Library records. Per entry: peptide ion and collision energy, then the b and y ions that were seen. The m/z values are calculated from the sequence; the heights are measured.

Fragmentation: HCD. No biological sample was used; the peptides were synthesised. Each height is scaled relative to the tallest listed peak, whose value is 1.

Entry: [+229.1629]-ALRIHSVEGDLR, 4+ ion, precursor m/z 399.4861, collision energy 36
```text
(175.119 0.260) "y1";
(274.183 0.080) "b5+++";
(285.700 0.320) "b3++";
(288.203 1.000) "y2";
(301.207 0.040) "b1";
(303.194 0.060) "b6+++";
(342.242 0.060) "b4++";
(403.230 0.040) "y3";
(410.771 0.530) "b5++";
(414.291 0.040) "b2";
(454.287 0.290) "b6++";
(460.251 0.150) "y4";
(503.822 0.030) "b7++";
(568.343 0.020) "b8++";
(570.393 0.030) "b3";
(589.294 0.260) "y5";
(596.854 0.010) "b9++";
(683.477 0.030) "b4";
(688.362 0.020) "y6"
```

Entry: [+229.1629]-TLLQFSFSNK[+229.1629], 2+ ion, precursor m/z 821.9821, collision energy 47
```text
(331.218 1.000) "b1";
(376.276 0.180) "y1";
(444.302 0.600) "b2";
(490.319 0.080) "y2";
(557.386 0.260) "b3";
(577.351 0.090) "y3";
(685.445 0.150) "b4";
(724.419 0.040) "y4";
(811.451 0.040) "y5";
(832.513 0.030) "b5";
(919.545 0.020) "b6";
(958.520 0.020) "y6"
```

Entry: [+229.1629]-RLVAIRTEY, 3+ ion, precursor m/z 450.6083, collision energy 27
```text
(182.081 0.510) "y1";
(193.639 0.353) "b1++";
(250.181 0.059) "b2++";
(299.716 0.078) "b3++";
(335.234 0.098) "b4++";
(391.776 0.216) "b5++";
(469.827 0.059) "b6++";
(568.273 0.235) "y4";
(681.357 0.510) "y5";
(752.394 1.000) "y6";
(851.462 0.216) "y7";
(964.546 0.157) "y8"
```

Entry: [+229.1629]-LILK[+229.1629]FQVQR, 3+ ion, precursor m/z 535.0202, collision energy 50
```text
(175.119 0.990) "y1";
(303.178 0.160) "y2";
(343.254 1.000) "b1";
(402.246 0.120) "y3";
(456.338 0.840) "b2";
(463.844 0.800) "b4++";
(517.819 0.020) "y6++";
(530.305 0.100) "y4";
(537.378 0.130) "b5++";
(569.422 0.440) "b3";
(574.361 0.040) "y7++";
(601.407 0.070) "b6++";
(630.903 0.020) "y8++";
(677.373 0.190) "y5";
(926.680 0.020) "b4";
(1034.631 0.030) "y6";
(1147.715 0.030) "y7";
(1260.799 0.020) "y8"
```

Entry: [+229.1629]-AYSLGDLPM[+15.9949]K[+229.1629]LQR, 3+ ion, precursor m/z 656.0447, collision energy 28
```text
(175.119 0.143) "y1";
(301.207 0.102) "b1";
(303.178 0.020) "y2";
(387.263 0.031) "y4++";
(416.262 0.020) "y3";
(464.271 0.071) "b2";
(509.307 0.051) "y6++";
(551.303 0.092) "b3";
(565.849 0.510) "y7++";
(623.363 0.112) "y8++";
(651.874 0.010) "y9++";
(664.387 0.061) "b4";
(721.408 0.041) "b5";
(751.932 0.020) "y11++";
(775.936 0.031) "b10++";
(832.478 0.020) "b11++";
(833.463 0.031) "y12++";
(836.435 1.000) "b6";
(896.508 0.071) "b12++";
(949.519 0.133) "b7";
(1017.608 0.031) "y6"
```